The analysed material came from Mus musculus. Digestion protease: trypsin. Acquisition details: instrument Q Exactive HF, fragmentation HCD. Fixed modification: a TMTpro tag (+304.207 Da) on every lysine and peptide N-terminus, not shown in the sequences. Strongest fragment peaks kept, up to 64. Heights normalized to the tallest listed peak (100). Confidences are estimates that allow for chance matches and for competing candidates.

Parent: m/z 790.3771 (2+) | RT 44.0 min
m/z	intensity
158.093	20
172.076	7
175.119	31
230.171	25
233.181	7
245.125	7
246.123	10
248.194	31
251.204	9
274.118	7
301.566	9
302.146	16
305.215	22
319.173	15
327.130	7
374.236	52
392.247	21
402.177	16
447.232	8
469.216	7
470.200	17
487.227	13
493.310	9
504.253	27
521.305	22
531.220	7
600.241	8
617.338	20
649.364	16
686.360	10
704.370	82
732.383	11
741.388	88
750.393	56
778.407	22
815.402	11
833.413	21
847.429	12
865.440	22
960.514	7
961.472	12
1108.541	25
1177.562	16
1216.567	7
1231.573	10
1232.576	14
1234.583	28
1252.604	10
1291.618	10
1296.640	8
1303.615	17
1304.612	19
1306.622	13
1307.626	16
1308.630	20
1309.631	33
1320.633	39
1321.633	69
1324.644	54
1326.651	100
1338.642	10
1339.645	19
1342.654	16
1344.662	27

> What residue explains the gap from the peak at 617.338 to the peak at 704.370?
They sit 87.032 apart, and that matches serine (S) (residue mass 87.032).

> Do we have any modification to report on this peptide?
Yes. Reportable: phosphorylation on S1.

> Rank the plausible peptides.
S[Phospho]FQESLGQGSR, probability 99%

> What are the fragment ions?
175.12 = y_1; 319.17 = y_3; 447.23 = y_4; 504.25 = y_5; 617.34 = y_6; 704.37 = y_7; 833.41 = y_8; 961.47 = y_9; 1108.54 = y_10; 158.09 = y_1-NH3; 245.13 = y_2-NH3; 302.15 = y_3-NH3; 487.23 = y_5-NH3; 686.36 = y_7-H2O; 815.40 = y_8-H2O; 521.31 = b_2-H3PO4; 649.36 = b_3-H3PO4; 778.41 = b_4-H3PO4; 865.44 = b_5-H3PO4; 741.39 = p-H3PO4^2+; 305.22 = intact tag

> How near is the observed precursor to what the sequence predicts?
With a calculated m/z of 790.3755, the error comes to +2.1 ppm.

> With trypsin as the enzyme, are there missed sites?
Count: 0.

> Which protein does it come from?
Prickle-like protein 2 (Prickle2, Q80Y24), residues 732 to 742.